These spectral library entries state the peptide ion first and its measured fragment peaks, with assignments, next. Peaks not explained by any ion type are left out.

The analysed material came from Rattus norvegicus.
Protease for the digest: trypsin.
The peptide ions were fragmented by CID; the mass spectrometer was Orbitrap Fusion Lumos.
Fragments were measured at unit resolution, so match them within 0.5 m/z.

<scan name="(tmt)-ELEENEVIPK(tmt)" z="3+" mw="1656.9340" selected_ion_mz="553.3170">
<mzs>237.20 293.71 376.27 472.35 473.29 474.25 478.35 487.12 536.83 586.38 587.36 593.49 730.28 973.42 974.43 1072.53 1073.53 1185.71</mzs>
<intensities>10 3 6 3 70 10 3 8 55 9 2 100 2 4 3 12 4 5</intensities>
<ion>"y2(2+)" "y3(2+)" "y1" "b2" "y2" "y2 13C" "b6-H2O(2+)" "b6(2+)" "b7(2+)" "y3" "y3 13C" "b8(2+)" "b4" "b6" "b6 13C" "b7" "b7 13C" "b8"</ion>
</scan>
Estimated probability: 99%

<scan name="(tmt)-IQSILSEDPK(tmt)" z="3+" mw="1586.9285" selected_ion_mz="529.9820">
<mzs>237.30 294.84 376.29 392.75 402.69 427.40 436.51 443.27 459.41 471.35 473.32 474.29 491.79 501.05 524.10 549.51 558.52 588.34 589.33 671.43 672.38 717.38 784.52 785.48 804.40 871.54 872.58 1000.57 1115.63 1116.58</mzs>
<intensities>34 9 20 19 8 11 21 9 8 3 100 26 28 11 9 11 40 32 11 28 12 5 40 19 5 8 5 2 10 7</intensities>
<ion>"y2(2+)" "y3(2+)" "y1" "b5(2+)" "y5(2+)" "b6-H2O(2+)" "b6(2+)" "a2" "y6(2+)" "b2" "y2" "y2 13C" "b7-H2O(2+)" "b7(2+)" "parent-H2O(3+)" "b8-H2O(2+)" "b8(2+)" "y3" "y3 13C" "b4" "b4 13C" "y4" "b5" "b5 13C" "y5" "b6" "b6 13C" "b7" "b8" "b8 13C"</ion>
</scan>
Estimated probability: 99%

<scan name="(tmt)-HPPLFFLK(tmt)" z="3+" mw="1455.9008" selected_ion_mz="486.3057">
<mzs>318.77 337.81 367.19 368.20 376.23 377.22 392.45 411.21 464.15 480.47 497.47 541.62 545.81 636.37 637.34 674.34 783.47 784.40 821.41 822.42 968.63</mzs>
<intensities>7 52 63 10 82 17 5 100 7 21 3 78 58 38 16 8 15 10 13 7 4</intensities>
<ion>"y3(2+)" "b4(2+)" "b1" "b1 13C" "y1" "y1 13C" "y4(2+)" "b5(2+)" "b2" "parent-H2O(3+)" "y6(2+)" "b7(2+)" "y7(2+)" "y3" "y3 13C" "b4" "y4" "y4 13C" "b5" "b5 13C" "b6"</ion>
</scan>
Estimated probability: 98%

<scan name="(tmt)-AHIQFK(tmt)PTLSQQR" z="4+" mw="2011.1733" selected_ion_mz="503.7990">
<mzs>301.17 340.33 395.34 410.23 415.18 438.21 439.23 518.25 519.42 551.31 552.35 592.35 593.99 631.33 632.32 667.34 731.63 732.36 733.18 829.37 830.37</mzs>
<intensities>2 27 100 4 16 44 8 7 3 11 3 19 21 7 2 29 30 7 2 37 16</intensities>
<ion>"b1" "b4(2+)" "b6(3+)" "a2" "y7(2+)" "b2" "b2 13C" "y4" "y4 13C" "b3" "b3 13C" "b6(2+)" "y8(2+)" "y5" "y5 13C" "y9(2+)" "y10(2+)" "y6" "y6 13C" "y7" "y7 13C"</ion>
</scan>
Estimated probability: 99%

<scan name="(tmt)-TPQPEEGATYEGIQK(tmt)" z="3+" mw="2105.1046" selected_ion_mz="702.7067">
<mzs>376.26 377.25 483.75 484.81 487.33 504.31 505.24 520.31 534.26 556.25 570.81 617.46 643.38 674.45 707.87 717.05 745.47 793.05 801.98 803.51 856.88 911.45 966.63 1039.53 1122.57 1140.60 1303.66 1489.75</mzs>
<intensities>38 4 3 4 6 57 4 8 6 10 16 9 47 42 6 12 43 6 100 17 5 10 7 14 4 8 5 5</intensities>
<ion>"y1" "y1 13C" "y6(2+)" "b7(2+)" "y2-NH3" "y2" "y2 13C" "b8(2+)" "y7(2+)" "b3" "b9(2+)" "y3" "b10-H2O(2+)" "y4" "b11-H2O(2+)" "b11(2+)" "b12(2+)" "b13-H2O(2+)" "b13(2+)" "y5" "b14-H2O(2+)" "b6" "y6" "b8" "b9-H2O" "b9" "b10" "b12"</ion>
</scan>
Estimated probability: 99%

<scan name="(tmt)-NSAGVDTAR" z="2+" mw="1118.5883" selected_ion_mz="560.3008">
<mzs>175.13 347.20 403.25 431.25 551.37 658.42 773.43 774.27 776.34 874.59 927.51 945.60</mzs>
<intensities>5 56 5 4 100 8 84 4 5 5 5 11</intensities>
<ion>"y1" "y3" "a2" "b2" "parent-H2O(2+)" "b5" "b6" "b6 13C" "y8" "b7" "b8-H2O" "b8"</ion>
</scan>
Estimated probability: 98%